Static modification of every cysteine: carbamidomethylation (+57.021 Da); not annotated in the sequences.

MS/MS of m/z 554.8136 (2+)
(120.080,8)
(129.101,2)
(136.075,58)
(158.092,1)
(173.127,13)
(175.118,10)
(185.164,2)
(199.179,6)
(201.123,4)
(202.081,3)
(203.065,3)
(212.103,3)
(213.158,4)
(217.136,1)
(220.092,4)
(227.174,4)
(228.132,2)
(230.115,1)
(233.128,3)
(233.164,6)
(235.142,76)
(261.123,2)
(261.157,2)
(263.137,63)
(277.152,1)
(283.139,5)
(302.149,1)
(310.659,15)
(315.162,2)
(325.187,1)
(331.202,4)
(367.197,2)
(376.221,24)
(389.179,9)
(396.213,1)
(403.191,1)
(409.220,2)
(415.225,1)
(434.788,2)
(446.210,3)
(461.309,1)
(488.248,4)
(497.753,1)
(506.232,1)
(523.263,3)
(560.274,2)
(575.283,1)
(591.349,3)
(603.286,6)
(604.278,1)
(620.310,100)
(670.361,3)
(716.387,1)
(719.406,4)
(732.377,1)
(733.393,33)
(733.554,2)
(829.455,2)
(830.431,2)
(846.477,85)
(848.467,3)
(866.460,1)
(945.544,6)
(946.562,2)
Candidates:
1. YVLLPNAYR | 99%
Molecular formula: C53H81N13O13
Calculated mass: 1107.6077 Da
Matched intensity: 83%
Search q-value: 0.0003
Precursor neutral mass: 1107.613 Da
Peak assignments: 136.08 imm Y; 158.09 y1-NH3; 175.12 y1; 185.16 internal VL-CO; 199.18 internal LL-CO; 212.10 internal PN; 213.16 internal VL; 227.17 internal LL; 235.14 a2; 263.14 b2; 283.14 internal PNA; 302.15 y5-NH3^2; 310.66 y5^2; 325.19 internal LPN; 367.20 y6^2; 376.22 b3; 409.22 y3; 415.23 y7-NH3^2; 506.23 y4-NH3; 523.26 y4; 603.29 y5-NH3; 620.31 y5; 733.39 y6; 829.46 y7-NH3; 846.48 y7; 945.54 y8

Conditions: Digestion enzyme: trypsin. Fragmentation by HCD; spectra measured on Orbitrap Exploris 480.